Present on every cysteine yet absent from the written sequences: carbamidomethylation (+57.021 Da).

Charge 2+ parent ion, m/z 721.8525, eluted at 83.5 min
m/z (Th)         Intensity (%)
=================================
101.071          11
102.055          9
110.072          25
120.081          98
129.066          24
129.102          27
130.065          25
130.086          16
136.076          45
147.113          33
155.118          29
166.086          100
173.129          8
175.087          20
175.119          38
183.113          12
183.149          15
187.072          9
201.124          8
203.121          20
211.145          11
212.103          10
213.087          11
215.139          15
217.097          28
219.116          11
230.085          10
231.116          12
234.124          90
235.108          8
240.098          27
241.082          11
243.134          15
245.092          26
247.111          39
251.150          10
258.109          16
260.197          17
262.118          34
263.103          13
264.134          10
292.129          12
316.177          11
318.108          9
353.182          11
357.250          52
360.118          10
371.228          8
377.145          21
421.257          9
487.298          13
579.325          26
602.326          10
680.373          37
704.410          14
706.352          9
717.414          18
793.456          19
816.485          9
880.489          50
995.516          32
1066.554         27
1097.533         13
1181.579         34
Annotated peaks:
| m/z | ion |
|---|---|
| 120.08 | imm F |
| 175.12 | y(1)+ |
| 234.12 | a(2)+ |
| 245.09 | b(2)-NH3+ |
| 262.12 | b(2)+ |
| 360.12 | b(3)-NH3+ |
| 377.15 | b(3)+ |
| 421.26 | y(3)+ |
| 579.33 | y(5)+ |
| 680.37 | y(6)+ |
| 793.46 | y(7)+ |
| 880.49 | y(8)+ |
| 995.52 | y(9)+ |
| 1066.55 | y(10)+ |
| 1181.58 | y(11)+ |
Best match: NFDADSLTGTFVR (0.99)
Chemical formula: C63H95N17O22 | Calculated mass: 1441.6838 Da | Precursor mass error: +4.6 ppm | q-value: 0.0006 | Observed mass: 1441.690 Da | Peptide ends: one end was not made by the enzyme | Order not fixed by the main ion series: N1-F2, G9-T10, F11-V12

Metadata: Sample source (organism): Staphylococcus aureus. Experimental condition: strain: SA191REV (sequence type 239); material: cells; medium: LB. Digestion protease: trypsin. Data were collected on Q Exactive HF.